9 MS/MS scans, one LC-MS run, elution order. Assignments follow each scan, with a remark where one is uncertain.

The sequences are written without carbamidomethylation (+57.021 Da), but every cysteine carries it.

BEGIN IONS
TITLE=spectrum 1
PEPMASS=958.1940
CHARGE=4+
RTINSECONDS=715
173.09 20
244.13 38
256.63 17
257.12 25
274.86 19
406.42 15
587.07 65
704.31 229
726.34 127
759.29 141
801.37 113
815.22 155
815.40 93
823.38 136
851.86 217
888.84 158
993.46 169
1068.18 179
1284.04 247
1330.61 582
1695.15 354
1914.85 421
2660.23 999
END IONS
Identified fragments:
mz,ion
173.09,b2
244.13,b3
257.12,int(QQ)
704.31,y6
801.37,y14(2+)
993.46,y20(2+)
1330.61,y26(2+)
1914.85,y19
2660.23,y26
Shortlist: {"TAAAGQEGQVQEPPHDEVAGGGAAGQQQQAEKPGQSCR": "60%"}

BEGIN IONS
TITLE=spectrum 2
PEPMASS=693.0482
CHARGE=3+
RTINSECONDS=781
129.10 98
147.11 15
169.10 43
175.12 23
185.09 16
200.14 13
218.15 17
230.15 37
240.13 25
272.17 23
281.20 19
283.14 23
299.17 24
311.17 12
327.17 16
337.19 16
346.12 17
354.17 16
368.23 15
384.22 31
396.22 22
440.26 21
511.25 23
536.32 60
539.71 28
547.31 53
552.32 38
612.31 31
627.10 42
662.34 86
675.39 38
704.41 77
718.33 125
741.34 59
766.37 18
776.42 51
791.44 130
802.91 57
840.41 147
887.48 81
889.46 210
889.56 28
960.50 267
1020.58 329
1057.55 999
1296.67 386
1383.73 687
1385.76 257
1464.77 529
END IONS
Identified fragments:
mz,ion
129.10,y1-H2O
147.11,y1
169.10,int(PA)
185.09,int(SP)
200.14,y2-H2O
218.15,y2
230.15,b2
240.13,int(APA)
283.14,int(PAN)
299.17,b3-H2O
311.17,int(APAA)
337.19,int(PAPA)
346.12,int(DTE)
368.23,int(AKPA)
384.22,int(KSPA)
396.22,b4-H2O
547.31,y5
662.34,y6
889.46,y8
960.50,y9
1020.58,b11
1057.55,y10
1296.67,y13
1464.77,y15
Shortlist: {"TKSPAKPAPAAPANLDTEVAK": "99%"}
Theoretical neutral mass: 2076.1215 Da | Mass error: +0.6 ppm | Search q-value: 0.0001 | Source protein: PB1 domain-containing protein (CHLRE_10g430501v5, A0A2K3D9U2) | Species: Chlamydomonas reinhardtii

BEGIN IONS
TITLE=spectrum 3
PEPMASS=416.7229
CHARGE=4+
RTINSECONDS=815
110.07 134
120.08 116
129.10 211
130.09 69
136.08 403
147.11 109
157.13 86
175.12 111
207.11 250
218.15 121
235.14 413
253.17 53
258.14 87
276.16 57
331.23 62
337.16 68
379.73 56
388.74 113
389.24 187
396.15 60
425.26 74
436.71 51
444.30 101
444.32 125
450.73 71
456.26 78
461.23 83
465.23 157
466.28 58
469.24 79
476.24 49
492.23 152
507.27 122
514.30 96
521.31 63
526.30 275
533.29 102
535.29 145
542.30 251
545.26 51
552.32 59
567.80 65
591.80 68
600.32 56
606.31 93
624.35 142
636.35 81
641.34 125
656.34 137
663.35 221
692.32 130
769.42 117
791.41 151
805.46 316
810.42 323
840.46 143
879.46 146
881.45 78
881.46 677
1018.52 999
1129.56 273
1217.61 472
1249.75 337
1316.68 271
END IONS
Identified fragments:
mz,ion
110.07,Imm-H
120.08,Imm-F
129.10,y1-H2O
130.09,y1-NH3
136.08,Imm-Y
147.11,y1
157.13,a2
258.14,y2-H2O
276.16,y2
337.16,int(AQH)
389.24,y3
526.30,y4
600.32,y10-H2O(2+)
663.35,y5
810.42,y6
881.46,y7
1018.52,y8
1129.56,y9-NH3
1217.61,y10
1316.68,y11
Shortlist: {"IAYVAQHAFHHLEK": "99%"}
Theoretical neutral mass: 1662.8631 Da | Mass error: -0.3 ppm | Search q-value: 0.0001 | Source protein: Elongation factor 3 (CHLRE_04g222700v5, A8ISZ1) | Species: Chlamydomonas reinhardtii

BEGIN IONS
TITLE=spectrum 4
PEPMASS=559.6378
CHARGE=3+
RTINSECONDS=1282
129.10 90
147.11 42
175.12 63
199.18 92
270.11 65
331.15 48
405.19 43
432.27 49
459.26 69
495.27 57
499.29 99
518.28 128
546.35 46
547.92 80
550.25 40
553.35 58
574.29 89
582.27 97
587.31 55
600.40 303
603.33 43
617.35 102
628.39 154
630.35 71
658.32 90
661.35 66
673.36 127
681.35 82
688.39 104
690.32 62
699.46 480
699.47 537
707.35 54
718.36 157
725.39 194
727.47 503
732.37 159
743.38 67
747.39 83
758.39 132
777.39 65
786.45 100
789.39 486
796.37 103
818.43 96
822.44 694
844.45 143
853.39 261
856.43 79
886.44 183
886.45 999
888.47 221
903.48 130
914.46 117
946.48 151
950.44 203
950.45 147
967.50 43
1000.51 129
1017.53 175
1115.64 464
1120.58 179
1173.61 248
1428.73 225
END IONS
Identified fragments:
mz,ion
175.12,y1
405.19,y3-CH4SO
432.27,b3
518.28,y4-CH4SO
582.27,y4
600.40,a5
617.35,y5-CH4SO
628.39,b5
681.35,y5
699.47,a6
727.47,b6
732.37,y6-CH4SO
743.38,b13-NH3(2+)
796.37,y6
853.39,y7
886.45,y8-CH4SO
950.45,y8
Shortlist: {"FRKPVVPGDVLM[Oxidation]M[Oxidation]R": "90%"}
Theoretical neutral mass: 1675.8902 Da | Mass error: +0.8 ppm | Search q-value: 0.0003 | Source protein: 3-hydroxyacyl-[acyl-carrier-protein] dehydratase (CHLRE_03g208050v5, A0A2K3DYV4) | Species: Chlamydomonas reinhardtii

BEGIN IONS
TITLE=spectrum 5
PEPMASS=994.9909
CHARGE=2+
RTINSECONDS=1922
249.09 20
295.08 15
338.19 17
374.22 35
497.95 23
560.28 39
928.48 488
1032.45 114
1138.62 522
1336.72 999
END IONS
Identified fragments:
mz,ion
249.09,int(TM[Oxidation])
295.08,int(M[Oxidation]M[Oxidation])
374.22,y3
560.28,y5
928.48,y9
1138.62,y11
1336.72,y13
Shortlist: {"AVTM[Oxidation]M[Oxidation]SPTPLPLSAADAQR": "90%"}
Theoretical neutral mass: 1987.9707 Da | Mass error: -1.7 ppm | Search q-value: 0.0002 | Source protein: Eukaryotic translation initiation factor 3 subunit A (CHLRE_13g564250v5, A0A2K3CZ51) | Species: Chlamydomonas reinhardtii

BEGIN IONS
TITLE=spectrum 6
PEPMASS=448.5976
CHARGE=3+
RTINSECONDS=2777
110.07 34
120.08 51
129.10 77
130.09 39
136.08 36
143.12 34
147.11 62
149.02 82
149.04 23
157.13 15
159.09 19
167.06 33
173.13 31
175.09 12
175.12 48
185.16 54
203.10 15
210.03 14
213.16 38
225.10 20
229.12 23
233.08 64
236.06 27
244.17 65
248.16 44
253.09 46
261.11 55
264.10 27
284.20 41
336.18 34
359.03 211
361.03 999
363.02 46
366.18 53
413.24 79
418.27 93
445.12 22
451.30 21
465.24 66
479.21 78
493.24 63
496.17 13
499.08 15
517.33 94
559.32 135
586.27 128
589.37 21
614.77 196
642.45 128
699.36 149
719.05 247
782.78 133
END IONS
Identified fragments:
mz,ion
129.10,y1-H2O
130.09,y1-NH3
147.11,y1
185.16,a2
213.16,b2
248.16,y2
413.24,b4
418.27,y4
517.33,y5
Shortlist: {"LVEAIATEVGLTK": "90%"}
Theoretical neutral mass: 1342.7708 Da | Mass error: +0.1 ppm | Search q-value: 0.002 | Source protein: Uncharacterized protein (CHLRE_06g285401v5, A0A2K3DPX1) | Species: Chlamydomonas reinhardtii

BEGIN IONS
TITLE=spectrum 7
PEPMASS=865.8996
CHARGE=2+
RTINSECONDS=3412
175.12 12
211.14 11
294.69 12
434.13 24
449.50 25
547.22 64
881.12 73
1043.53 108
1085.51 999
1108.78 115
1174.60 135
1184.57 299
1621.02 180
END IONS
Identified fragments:
mz,ion
175.12,y1
434.13,b4
547.22,b5
1085.51,y8
1184.57,y9
Shortlist: {"DGM[Oxidation]NLVPYEYVVCR": "90%"}
Theoretical neutral mass: 1729.7804 Da | Mass error: +2.5 ppm | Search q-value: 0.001 | Source protein: Uncharacterized protein (CHLRE_06g278221v5, A0A2K3DP79) | Species: Chlamydomonas reinhardtii

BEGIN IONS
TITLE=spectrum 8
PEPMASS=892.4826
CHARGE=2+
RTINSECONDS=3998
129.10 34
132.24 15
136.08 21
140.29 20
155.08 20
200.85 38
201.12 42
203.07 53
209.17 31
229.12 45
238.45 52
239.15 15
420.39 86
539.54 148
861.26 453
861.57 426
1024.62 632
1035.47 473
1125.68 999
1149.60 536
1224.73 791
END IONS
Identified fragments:
mz,ion
136.08,Imm-Y
201.12,a2
203.07,int(SD)
229.12,b2
861.57,y7
1024.62,y8
1125.68,y9
1224.73,y10
Shortlist: {"VESDEVTYPLHIILR": "90%"}
Theoretical neutral mass: 1782.9516 Da | Mass error: -0.5 ppm | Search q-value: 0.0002 | Source protein: Carboxypeptidase (CHLRE_17g734900v5, A0A2K3CRC1) | Species: Chlamydomonas reinhardtii

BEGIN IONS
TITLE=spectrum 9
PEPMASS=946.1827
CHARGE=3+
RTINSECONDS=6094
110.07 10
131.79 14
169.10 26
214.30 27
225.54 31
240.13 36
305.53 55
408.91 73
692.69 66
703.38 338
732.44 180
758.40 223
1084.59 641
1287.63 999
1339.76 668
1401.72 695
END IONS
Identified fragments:
mz,ion
110.07,Imm-H
169.10,int(PA)
240.13,int(PAA)
703.38,b6
758.40,y7
1084.59,y11
1287.63,b11
1339.76,y14
Shortlist: {"[Gln->pyro-Glu]-QDILLHPCDVLIPAAIGGVIGPEEAKK": "60%"}

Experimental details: The sample material stems from Chlamydomonas reinhardtii. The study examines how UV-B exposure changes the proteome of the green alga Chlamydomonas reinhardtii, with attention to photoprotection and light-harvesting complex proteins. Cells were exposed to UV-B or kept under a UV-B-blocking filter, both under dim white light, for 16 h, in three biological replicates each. Cells disrupted with glass beads; membrane-enriched pellet solubilized in SDS/Laemmli, stacked in NuPAGE gel, in-gel trypsin digestion; nanoLC-MS/MS on a C18 column with 120-min gradient, Q Exactive HF, label-free. The sample: material: cells, membrane-enriched pellet; treatment: UV-B; time: 16 h; medium: High Salt Medium. The proteins underwent trypsin digestion. Spectra from Q Exactive HF.